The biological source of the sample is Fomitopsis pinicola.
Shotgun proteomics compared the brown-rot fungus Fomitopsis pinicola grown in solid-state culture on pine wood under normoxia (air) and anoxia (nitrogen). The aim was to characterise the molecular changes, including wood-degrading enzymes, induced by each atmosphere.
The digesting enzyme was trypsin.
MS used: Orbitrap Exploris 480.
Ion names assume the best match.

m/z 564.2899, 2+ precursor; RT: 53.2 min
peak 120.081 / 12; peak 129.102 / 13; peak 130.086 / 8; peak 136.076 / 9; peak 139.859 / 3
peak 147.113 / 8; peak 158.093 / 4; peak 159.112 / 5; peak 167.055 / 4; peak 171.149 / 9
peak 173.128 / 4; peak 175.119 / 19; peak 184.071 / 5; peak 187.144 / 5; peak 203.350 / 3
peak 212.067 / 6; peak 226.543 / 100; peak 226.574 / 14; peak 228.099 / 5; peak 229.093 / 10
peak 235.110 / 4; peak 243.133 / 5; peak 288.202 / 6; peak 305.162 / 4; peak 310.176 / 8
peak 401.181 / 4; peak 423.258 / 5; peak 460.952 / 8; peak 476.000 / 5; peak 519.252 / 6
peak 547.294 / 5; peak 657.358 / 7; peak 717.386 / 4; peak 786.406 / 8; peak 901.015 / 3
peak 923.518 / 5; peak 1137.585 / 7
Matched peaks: 147.113 -> y1+ +K | 310.176 -> y2+ +Y | 423.258 -> y3+ +L | 657.358 -> y5+ +AY | 786.406 -> y6+ +E | 229.093 -> b2+ +NN | 129.102 -> y1-H2O+ | 130.086 -> y1-NH3+ | 212.067 -> b2-NH3+ | 136.076 -> imm(Y)
Candidate sequences:
1) NNLEAYLYK - very strong
Elemental formula: C52H78N12O16 | Monoisotopic mass: 1126.5659 Da | Precursor mass error: -0.6 ppm | Explained intensity: 24% | Bonds covered: 6 of 8 | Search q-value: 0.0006 | Protein: Actin-like ATPase domain-containing protein (FOMPIDRAFT_1024442, S8E252) | Neutral mass: 1126.565 Da